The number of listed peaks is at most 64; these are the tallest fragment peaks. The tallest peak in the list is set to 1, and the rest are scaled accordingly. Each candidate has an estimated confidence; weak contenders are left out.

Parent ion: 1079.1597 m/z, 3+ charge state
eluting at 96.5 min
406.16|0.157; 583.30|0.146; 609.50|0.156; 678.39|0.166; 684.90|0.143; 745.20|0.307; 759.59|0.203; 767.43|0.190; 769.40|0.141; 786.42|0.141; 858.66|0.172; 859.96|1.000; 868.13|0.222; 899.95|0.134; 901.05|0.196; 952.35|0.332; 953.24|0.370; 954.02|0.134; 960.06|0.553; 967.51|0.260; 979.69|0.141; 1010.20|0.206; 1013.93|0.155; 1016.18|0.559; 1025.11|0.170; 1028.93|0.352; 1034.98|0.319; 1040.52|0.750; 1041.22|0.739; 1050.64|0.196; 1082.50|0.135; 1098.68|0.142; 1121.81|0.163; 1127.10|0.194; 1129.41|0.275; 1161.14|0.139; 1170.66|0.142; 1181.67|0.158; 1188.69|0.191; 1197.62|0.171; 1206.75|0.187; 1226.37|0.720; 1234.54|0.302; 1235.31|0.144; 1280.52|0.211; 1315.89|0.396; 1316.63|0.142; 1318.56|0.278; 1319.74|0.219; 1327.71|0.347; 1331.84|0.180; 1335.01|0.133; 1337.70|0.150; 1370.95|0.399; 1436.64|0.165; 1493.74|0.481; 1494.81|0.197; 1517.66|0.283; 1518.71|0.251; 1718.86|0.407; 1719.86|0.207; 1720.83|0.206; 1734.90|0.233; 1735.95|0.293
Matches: {"DGWHSWPIAHQW(ox)PQGPSAVDAAFSWEEK": "55%", "DGWHSW(ox)PIAHQWPQGPSAVDAAFSWEEK": "10%", "DGWHSWPIAH(ox)QWPQGPSAVDAAFSWEEK": "10%"}
The peaks do not settle the modification site.
Identified fragments, assuming the first: b5 (583.30), y5 (678.39), b12²⁺ (759.59), b6 (769.40), y16²⁺ (859.96), y25³⁺ (960.06), y8 (967.51), y18²⁺ (1025.11), y27³⁺ (1041.22), b9 (1050.64), y9 (1082.50), y20²⁺ (1129.41), b21²⁺ (1170.66), y10 (1181.67), y22²⁺ (1234.54), y24²⁺ (1370.95), y13 (1436.64), y14 (1493.74), y14+i (1494.81), b12 (1517.66), b12+i (1518.71), y16 (1718.86), y16+i (1719.86)

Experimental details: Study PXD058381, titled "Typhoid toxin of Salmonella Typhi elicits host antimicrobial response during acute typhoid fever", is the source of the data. The specimen is from Homo sapiens. Proteins were digested with trypsin. Fragmentation: CID; instrument: LTQ Orbitrap Elite. Fragments were measured at unit resolution, so match them within 0.5 m/z.